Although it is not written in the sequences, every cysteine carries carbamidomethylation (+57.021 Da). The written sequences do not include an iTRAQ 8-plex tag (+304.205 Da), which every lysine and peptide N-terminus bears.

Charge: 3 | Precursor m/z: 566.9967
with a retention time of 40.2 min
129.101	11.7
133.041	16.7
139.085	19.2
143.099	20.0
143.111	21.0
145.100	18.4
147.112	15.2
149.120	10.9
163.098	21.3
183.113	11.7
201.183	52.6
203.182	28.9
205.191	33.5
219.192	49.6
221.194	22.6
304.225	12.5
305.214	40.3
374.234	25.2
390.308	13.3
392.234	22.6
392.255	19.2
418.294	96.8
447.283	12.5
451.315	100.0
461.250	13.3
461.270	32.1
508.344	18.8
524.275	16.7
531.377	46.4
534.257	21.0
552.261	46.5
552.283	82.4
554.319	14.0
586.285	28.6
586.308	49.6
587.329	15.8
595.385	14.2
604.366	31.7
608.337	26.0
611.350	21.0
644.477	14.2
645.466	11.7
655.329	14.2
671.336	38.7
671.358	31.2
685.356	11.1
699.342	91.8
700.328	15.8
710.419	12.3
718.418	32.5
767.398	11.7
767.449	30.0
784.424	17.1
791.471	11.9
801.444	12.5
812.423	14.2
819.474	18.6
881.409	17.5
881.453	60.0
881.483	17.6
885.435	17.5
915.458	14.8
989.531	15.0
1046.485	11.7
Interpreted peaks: 451.32 = y1, 611.35 = y2, 710.42 = y3, 767.45 = y4, 418.29 = b1, 604.37 = b2, 718.42 = b3, 819.47 = b4, 801.44 = b4-H2O, 390.31 = a1, 791.47 = a4, 305.21 = tag ion
Peptide candidates:
1. LWNTLGVCK: 99%
Mass error: -3.9 ppm
Explained intensity: 25%
Bond coverage: 8 of 8
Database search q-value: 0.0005
From protein: Small ribosomal subunit protein RACK1 (RACK1, A0ABI7Z9T3)
Observed mass: 1697.968 Da

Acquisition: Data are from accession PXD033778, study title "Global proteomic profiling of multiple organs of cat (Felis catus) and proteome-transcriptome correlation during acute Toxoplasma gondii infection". The sample material stems from Felis catus. Sample details: time: 7 days post-infection. The protease here was trypsin. Instrument = TripleTOF 5600.